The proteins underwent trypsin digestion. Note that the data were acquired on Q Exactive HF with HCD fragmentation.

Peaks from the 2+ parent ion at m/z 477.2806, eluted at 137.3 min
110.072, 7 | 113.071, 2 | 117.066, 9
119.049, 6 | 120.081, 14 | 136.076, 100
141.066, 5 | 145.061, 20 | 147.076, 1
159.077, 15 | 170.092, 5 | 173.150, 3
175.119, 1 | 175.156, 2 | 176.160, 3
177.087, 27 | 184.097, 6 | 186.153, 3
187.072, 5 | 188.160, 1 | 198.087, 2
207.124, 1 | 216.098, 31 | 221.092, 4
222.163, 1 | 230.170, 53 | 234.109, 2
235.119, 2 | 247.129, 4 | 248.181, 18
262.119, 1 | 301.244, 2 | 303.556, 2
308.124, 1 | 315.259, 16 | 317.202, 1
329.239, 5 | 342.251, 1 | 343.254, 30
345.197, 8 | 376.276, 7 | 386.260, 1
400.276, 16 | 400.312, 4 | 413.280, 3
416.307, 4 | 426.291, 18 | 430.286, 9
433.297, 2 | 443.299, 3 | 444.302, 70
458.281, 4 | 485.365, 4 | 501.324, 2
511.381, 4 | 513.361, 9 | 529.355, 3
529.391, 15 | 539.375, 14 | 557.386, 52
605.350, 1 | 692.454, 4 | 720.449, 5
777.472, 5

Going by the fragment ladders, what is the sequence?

The precursor is at m/z 477.2806, its charge is 2+, and its neutral mass is 952.547 Da.

Start at 1.007 (a proton) and follow the b series from the N-terminus:
b1 343.254: +342.247 = L/I with the terminal +229.16
b2 444.302: +101.048 = T
b3 557.386: +113.084 = L/I
b4 720.449: +163.063 = Y
b5 777.472: +57.023 = G
From the last b ion to the whole peptide (MH+, less water): 158.07 = tentatively A + S, or G + T, order unknown

So far the sequence reads (+229.16)-LTLYG{158.07}, with masses in place of the unread parts. Any L could be I.

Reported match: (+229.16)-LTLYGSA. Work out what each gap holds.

- SA: calculated 158.069, observed 158.07
The whole peptide comes to 952.543 Da, against 952.547 measured.

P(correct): 0.90
Interpreted peaks: y2 at 177.087, y3 at 234.109, b1 at 343.254, b2 at 444.302, b3 at 557.386, b4 at 720.449, b5 at 777.472, y2-H2O at 159.077, y3-H2O at 216.098, b2-H2O at 426.291, b3-H2O at 539.375, a1 at 315.259, a2 at 416.307, a3 at 529.391, a4 at 692.454, internal GS-CO at 117.066, internal GS at 145.061, internal YG at 221.092, internal YGS at 308.124, Y immonium at 136.076, whole tag at 230.170